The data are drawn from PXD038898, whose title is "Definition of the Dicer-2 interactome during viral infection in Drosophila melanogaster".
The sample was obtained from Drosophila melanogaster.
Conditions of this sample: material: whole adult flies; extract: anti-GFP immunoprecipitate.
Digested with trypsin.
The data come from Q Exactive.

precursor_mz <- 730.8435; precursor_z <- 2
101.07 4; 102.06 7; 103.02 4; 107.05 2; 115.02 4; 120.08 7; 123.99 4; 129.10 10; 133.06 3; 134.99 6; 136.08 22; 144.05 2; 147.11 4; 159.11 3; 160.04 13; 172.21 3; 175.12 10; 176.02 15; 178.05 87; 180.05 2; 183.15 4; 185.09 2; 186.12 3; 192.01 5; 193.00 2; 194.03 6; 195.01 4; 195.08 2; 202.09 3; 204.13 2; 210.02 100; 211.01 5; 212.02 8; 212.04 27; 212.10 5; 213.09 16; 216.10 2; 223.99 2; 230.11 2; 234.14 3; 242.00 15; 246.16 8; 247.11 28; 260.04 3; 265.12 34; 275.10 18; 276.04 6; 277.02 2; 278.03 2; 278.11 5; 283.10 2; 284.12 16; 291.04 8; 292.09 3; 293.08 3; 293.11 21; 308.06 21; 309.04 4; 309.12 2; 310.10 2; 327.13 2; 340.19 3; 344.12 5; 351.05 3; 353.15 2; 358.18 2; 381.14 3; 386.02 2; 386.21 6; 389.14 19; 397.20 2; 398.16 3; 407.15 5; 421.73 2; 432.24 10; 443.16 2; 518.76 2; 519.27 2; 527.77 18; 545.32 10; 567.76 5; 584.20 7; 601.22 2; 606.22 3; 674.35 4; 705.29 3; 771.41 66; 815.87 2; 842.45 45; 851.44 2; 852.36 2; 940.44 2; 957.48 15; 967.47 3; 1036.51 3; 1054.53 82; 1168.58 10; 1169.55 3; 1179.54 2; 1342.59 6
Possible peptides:
- EYNPDAPEIWAR [firm, 99%]
Chemical formula: C66H93N17O21; Mass error: -0.5 ppm; Intensity explained: 48%; Backbone bonds with an ion: 10 of 11; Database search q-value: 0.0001; From protein: Zinc finger protein swm (swm, Q9VIV2); Residues: 409-420; Order not shown by the fragments: E1-Y2
Fragment assignments: 1054.53 [y9], 771.41 [y6], 842.45 [y7], 265.12 [a2], 136.08 [immonium Y], 293.11 [b2], 389.14 [b3-H2O], 527.77 [y9^2], 275.10 [b2-H2O], 284.12 [PDA internal], 213.09 [PD internal], 957.48 [y8], 432.24 [y3], 1168.58 [y10], 545.32 [y4], 175.12 [y1], 246.16 [y2], 102.06 [a1], 386.21 [y6^2], 212.10 [NP internal], 278.11 [YN internal], 407.15 [b3], 674.35 [y5], 340.19 [PEI internal], 1036.51 [y9-H2O], 398.16 [NPDA internal], 327.13 [NPD internal], 185.09 [PD-CO internal], 518.76 [y9-H2O^2], 421.73 [y7^2], 940.44 [y8-NH3], 601.22 [b5-H2O]